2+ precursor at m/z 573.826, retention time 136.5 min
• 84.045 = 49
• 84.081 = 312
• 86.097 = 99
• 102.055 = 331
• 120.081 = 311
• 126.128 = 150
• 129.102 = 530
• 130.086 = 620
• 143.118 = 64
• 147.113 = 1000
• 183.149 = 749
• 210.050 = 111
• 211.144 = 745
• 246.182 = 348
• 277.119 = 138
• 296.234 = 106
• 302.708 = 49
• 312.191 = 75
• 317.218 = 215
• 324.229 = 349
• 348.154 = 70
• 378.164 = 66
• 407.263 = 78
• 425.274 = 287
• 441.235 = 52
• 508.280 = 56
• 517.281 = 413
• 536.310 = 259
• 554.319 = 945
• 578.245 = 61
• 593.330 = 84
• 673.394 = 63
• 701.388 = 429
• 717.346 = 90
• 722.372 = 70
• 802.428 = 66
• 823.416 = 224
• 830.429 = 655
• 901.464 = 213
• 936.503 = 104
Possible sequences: {"HFRLFP(ox)SVK": "likely, 75%", "anything else": "long shot, 25%"}
Observed mass: 1145.637 Da
Annotation: 147.113 -> y1; 554.319 -> b4; 130.086 -> y1-NH3; 129.102 -> y1-H2O; 701.388 -> b5; 246.182 -> y2; 84.081 -> immonium K-NH3; 120.081 -> immonium F; 536.310 -> b4-H2O; 901.464 -> b7; 86.097 -> immonium L/I; 593.330 -> y5; 348.154 -> internal-FP(ox)S; 673.394 -> a5; 441.235 -> b3

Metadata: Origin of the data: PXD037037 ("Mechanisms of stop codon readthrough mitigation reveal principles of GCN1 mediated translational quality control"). The study covers Caenorhabditis elegans and Homo sapiens. For digestion, trypsin was used. Instrument = Q Exactive HF; fragmentation = HCD.